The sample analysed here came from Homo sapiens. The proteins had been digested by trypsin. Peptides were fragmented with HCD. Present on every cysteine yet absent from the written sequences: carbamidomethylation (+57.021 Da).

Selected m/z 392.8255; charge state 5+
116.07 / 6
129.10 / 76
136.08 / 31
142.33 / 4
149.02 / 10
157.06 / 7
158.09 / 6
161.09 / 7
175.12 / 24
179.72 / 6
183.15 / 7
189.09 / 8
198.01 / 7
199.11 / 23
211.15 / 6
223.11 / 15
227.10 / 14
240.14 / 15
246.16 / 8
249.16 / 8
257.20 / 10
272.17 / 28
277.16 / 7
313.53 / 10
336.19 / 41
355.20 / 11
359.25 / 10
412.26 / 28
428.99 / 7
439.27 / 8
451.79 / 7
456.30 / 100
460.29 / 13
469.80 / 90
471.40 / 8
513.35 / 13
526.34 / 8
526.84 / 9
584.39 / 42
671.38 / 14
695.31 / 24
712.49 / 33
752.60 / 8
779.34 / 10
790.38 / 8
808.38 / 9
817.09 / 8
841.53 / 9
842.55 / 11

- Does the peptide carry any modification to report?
  No reportable modification.

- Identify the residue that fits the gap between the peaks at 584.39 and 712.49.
  Measured gap 128.10 versus residue mass 128.09: a match to lysine (K).

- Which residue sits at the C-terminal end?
  Arginine (R).

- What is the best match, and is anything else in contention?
  TSDNSKYLLPEKKPLAR [near certain, 99%]

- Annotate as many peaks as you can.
  y1 +R at 175.12, y2 +A at 246.16, y3 +L at 359.25, y4 +P at 456.30, y5 +K at 584.39, y6 +K at 712.49, y7 +E at 841.53, y8^2 +P at 469.80, y8^3 at 313.53, y9^2 +L at 526.34, b2 +TS at 189.09, y1-NH3 at 158.09, y4-NH3 at 439.27, y7-H2O^2 at 412.26, a2 at 161.09, LP-CO internal at 183.15, PE-CO internal at 199.11, LP internal at 211.15, PE internal at 227.10, YL-CO internal at 249.16, KK internal at 257.20, YL internal at 277.16, PEK internal at 355.20, immonium Y at 136.08